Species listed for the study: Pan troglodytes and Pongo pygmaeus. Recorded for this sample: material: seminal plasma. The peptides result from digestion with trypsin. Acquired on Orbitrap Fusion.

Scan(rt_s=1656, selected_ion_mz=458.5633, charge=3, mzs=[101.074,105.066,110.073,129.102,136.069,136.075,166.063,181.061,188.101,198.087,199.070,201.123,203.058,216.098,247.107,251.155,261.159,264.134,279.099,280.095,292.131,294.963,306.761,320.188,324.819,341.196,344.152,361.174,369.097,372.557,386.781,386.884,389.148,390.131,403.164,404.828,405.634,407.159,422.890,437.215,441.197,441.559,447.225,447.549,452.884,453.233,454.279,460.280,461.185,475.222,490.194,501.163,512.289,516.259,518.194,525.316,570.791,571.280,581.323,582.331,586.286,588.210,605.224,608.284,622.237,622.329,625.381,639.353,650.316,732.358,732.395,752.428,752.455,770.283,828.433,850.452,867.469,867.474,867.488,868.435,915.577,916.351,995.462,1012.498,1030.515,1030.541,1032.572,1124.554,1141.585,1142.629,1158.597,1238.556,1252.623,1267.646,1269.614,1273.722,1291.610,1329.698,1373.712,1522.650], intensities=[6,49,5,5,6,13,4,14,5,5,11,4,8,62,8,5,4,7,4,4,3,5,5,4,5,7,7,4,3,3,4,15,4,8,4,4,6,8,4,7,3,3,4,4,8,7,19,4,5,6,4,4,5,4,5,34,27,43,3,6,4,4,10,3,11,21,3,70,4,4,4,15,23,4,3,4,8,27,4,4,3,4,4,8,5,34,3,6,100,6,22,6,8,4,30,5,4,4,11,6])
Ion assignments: 110.073 H immonium, 129.102 y1-H2O, 136.075 Y immonium, 188.101 a2, 198.087 b2-H2O, 199.070 b2-NH3, 216.098 b2, 264.134 internal QY-CO, 279.099 internal YD, 292.131 internal QY, 320.188 y5 2+, 341.196 y2, 344.152 b3, 407.159 internal QYD, 452.884 precursor-NH3 3+, 454.279 y3, 490.194 b4-NH3, 525.316 y4, 570.791 y9-H2O 2+, 571.280 y9-NH3 2+, 605.224 b5-NH3, 622.237 b5, 622.329 y5-NH3, 639.353 y5, 752.428 y6, 850.452 y7-NH3, 867.469 y7, 1030.541 y8, 1141.585 y9-NH3, 1158.597 y9, 1269.614 y10-NH3
Sequence: SQQYDLNALH(cam)K
Probability correct: 75%
Also possible: other - 25%